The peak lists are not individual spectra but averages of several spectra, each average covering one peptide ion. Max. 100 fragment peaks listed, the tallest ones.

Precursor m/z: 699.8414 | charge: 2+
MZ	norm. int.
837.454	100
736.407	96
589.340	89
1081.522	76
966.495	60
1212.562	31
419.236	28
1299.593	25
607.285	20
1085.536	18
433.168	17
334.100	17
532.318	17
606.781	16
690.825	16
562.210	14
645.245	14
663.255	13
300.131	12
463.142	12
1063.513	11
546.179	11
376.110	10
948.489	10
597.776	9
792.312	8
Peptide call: VSMDETFGLMLR 0.99
Theoretical neutral mass: 1397.6683 Da
Intensity explained: 96%
Interpreted peaks: b3-H2O at 300.131 | int. SMD at 334.100 | int. MDE at 376.110 | y3 at 419.236 | b4 at 433.168 | int. SMDE at 463.142 | y4 at 532.318 | b5 at 562.210 | y5 at 589.340 | y10-H2O++ at 597.776 | y10++ at 606.781 | y10++ iso1 at 607.285 | b6-H2O at 645.245 | b6 at 663.255 | precursor-H2O++ at 690.825 | y6 at 736.407 | b7-H2O at 792.312 | y7 at 837.454 | y8-H2O at 948.489 | y8 at 966.495 | y9-H2O at 1063.513 | y9 at 1081.522 | y10 at 1212.562 | y11 at 1299.593

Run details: The analysed material came from Zea mays. Acquired with CID fragmentation.